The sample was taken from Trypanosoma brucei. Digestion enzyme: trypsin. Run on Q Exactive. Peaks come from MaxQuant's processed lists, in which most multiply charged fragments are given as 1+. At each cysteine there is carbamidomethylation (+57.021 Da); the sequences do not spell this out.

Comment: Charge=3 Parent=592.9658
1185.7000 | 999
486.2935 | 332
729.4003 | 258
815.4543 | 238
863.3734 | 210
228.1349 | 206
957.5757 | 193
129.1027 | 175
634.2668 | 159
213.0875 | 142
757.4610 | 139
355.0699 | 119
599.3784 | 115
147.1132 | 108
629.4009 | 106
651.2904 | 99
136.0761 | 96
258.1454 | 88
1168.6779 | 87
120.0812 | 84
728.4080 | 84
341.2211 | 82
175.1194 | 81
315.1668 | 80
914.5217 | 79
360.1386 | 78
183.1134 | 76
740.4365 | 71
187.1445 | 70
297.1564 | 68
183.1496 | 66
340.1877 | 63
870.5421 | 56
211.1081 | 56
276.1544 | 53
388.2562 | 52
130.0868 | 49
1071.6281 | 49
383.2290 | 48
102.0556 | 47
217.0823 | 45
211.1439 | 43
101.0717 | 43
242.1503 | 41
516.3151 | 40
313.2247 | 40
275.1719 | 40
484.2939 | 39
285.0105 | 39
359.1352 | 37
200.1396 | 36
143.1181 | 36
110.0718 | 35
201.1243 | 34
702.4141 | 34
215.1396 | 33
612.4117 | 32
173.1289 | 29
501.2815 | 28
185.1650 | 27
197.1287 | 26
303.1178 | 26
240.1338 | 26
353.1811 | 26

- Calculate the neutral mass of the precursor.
  The m/z less the proton mass (1.00728), all multiplied by 3, is 1775.876 Da.

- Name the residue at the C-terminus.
  Lysine, written K.

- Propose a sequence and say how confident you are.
  KYMNNPDVSELPIEK (prob. 99%)

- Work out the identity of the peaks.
  147.1132 [y1], 276.1544 [y2], 486.2935 [y4], 599.3784 [y5], 815.4543 [y7], 914.5217 [y8], 651.2904 [b5], 863.3734 [b7], 129.1027 [y1-H2O], 130.0868 [y1-NH3], 258.1454 [y2-H2O], 634.2668 [b5-NH3], 340.1877 [ELP internal], 102.0556 [Imm-E], 136.0761 [Imm-Y]

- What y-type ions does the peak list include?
  y1, y2, y4, y5, y7 and y8.